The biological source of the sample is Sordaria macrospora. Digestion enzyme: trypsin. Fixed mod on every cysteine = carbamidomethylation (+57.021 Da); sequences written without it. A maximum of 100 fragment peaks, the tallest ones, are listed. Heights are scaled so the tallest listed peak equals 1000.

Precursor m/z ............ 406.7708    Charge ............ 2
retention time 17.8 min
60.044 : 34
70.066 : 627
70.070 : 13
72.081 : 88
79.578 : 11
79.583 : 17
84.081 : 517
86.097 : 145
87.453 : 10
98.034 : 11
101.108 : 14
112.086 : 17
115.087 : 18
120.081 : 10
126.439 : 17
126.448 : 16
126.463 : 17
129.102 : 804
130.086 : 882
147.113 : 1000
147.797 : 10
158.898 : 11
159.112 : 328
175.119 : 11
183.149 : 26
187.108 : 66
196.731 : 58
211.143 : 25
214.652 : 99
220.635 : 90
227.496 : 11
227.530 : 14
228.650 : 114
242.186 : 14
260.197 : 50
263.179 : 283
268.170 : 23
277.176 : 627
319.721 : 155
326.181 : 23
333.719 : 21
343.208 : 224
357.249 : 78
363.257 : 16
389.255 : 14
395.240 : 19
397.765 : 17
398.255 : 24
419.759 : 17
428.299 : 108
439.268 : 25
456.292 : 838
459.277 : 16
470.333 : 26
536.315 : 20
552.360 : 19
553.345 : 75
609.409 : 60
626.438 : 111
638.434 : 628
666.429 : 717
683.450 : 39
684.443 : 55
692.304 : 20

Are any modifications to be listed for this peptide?
No modifications to list.

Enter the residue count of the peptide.
Residue count: 7.

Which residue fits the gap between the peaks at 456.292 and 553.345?
Measured gap 97.053 versus residue mass 97.053: a match to proline (P).

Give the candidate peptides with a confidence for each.
SVRLPLK (almost certain, 99%)

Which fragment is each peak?
mz,ion
147.113,y1
130.086,y1-NH3
456.292,b4
129.102,y1-H2O
666.429,b6
638.434,a6
70.066,imm. P
277.176,b5++
84.081,imm. K-NH3
159.112,a2
343.208,b3
86.097,imm. L/I
228.650,b4++
626.438,y5
428.299,a4
72.081,imm. V
357.249,y3
553.345,b5
187.108,b2
609.409,y5-NH3
260.197,y2
60.044,a1
470.333,y4
183.149,int LP-CO
439.268,b4-NH3
211.143,int LP
398.255,parent-NH3++
268.170,b5-H2O++
326.181,b3-NH3
333.719,b6++
536.315,b5-NH3
397.765,parent-H2O++
112.086,imm. R-NH3
363.257,y6++
101.108,imm. K
242.186,y2-H2O

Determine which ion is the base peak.
m/z 147.113 represents y1, namely the last residue (K), charge 1+.